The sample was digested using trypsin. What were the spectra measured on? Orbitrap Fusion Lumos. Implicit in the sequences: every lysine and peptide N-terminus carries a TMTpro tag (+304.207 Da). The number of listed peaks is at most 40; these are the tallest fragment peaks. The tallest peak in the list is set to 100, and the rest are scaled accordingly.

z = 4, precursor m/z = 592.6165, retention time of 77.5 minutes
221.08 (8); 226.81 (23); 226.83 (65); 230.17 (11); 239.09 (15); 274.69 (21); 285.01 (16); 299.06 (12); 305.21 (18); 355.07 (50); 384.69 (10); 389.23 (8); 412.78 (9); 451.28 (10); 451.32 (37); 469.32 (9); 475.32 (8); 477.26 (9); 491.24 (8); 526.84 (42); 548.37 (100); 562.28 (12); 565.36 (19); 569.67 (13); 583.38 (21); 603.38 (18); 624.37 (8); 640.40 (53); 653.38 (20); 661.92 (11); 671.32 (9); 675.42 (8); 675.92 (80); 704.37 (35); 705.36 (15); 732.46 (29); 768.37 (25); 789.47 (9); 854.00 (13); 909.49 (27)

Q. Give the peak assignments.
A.
- 548.37: y2
- 675.92: b7^2
- 640.40: b6^2
- 526.84: b4^2
- 451.32: y1
- 732.46: b8^2
- 583.38: b5^2
- 274.69: y2^2
- 305.21: tag ion
- 854.00: b10^2
- 789.47: b9^2
- 469.32: b3^2
- 412.78: b2^2

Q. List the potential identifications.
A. SKLDLNALNELPK
How sure: 99%

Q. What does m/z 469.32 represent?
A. The peak at m/z 469.32 comes from b3^2, that is, the first 3 residues (SKL), charge 2+.

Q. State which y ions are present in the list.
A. y1 and y2.